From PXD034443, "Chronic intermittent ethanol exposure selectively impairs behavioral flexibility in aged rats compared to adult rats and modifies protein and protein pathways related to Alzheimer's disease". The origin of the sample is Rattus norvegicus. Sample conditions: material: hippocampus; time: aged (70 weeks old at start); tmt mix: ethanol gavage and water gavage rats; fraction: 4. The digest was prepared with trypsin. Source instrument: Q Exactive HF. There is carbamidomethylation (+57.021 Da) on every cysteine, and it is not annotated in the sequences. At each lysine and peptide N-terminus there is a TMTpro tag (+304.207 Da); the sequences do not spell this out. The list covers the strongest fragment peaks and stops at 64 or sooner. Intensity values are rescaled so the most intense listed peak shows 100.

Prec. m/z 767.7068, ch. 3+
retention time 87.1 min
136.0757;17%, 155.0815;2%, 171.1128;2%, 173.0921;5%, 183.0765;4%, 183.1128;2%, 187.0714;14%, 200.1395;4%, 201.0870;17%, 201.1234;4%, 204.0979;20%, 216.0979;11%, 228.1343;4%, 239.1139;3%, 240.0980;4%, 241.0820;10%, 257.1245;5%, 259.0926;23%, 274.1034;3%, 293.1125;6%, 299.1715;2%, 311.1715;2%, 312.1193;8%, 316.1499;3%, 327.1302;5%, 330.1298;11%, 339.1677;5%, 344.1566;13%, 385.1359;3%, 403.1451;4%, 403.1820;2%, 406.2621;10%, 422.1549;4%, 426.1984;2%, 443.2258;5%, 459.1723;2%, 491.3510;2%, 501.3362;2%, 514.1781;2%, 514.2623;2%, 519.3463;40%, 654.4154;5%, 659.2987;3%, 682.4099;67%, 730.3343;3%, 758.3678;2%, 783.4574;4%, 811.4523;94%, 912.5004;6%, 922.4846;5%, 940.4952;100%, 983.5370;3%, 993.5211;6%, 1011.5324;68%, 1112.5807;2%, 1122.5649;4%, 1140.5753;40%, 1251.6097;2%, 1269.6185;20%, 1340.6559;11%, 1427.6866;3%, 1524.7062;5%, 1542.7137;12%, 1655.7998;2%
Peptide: TLYEEAEEASDISQQVAN, 99%
Elemental formula: C91[13C]7H154N22[15N]2O39
Theoretical neutral mass: 2300.0981 Da
Share of listed intensity explained: 95%
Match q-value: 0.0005
Taxon: Rattus norvegicus
Precursor neutral mass: 2300.099 Da
Order taken from the database: S13-V16, A17-N18
Peak labels: 204.10 (y2) | 406.26 (b1) | 519.35 (b2) | 682.41 (b3) | 811.45 (b4) | 940.50 (b5) | 1011.53 (b6) | 1140.58 (b7) | 1269.62 (b8) | 1340.66 (b9) | 1427.69 (b10) | 1542.71 (b11) | 1655.80 (b12) | 187.07 (y2-NH3) | 501.34 (b2-H2O) | 922.48 (b5-H2O) | 993.52 (b6-H2O) | 1122.56 (b7-H2O) | 1251.61 (b8-H2O) | 1524.71 (b11-H2O) | 491.35 (a2) | 654.42 (a3) | 783.46 (a4) | 912.50 (a5) | 983.54 (a6) | 1112.58 (a7) | 171.11 (int. VA) | 173.09 (int. EA-CO) | 183.08 (int. EA-H2O) | 183.11 (int. IS-H2O) | 200.14 (int. QV-CO) | 201.09 (int. EA) | 201.12 (int. IS) | 216.10 (int. SQ) | 228.13 (int. QV) | 241.08 (int. EE-H2O) | 257.12 (int. QQ) | 259.09 (int. EE) | 274.10 (int. ASD) | 293.11 (int. YE) | 299.17 (int. QVA) | 312.12 (int. EEA-H2O) | 316.15 (int. SDI) | 330.13 (int. EEA) | 344.16 (int. SQQ) | 403.15 (int. EASD) | 403.18 (int. SDIS) | 422.15 (int. YEE) | 443.23 (int. SQQV) | 459.17 (int. EEAE) | 136.08 (imm(Y))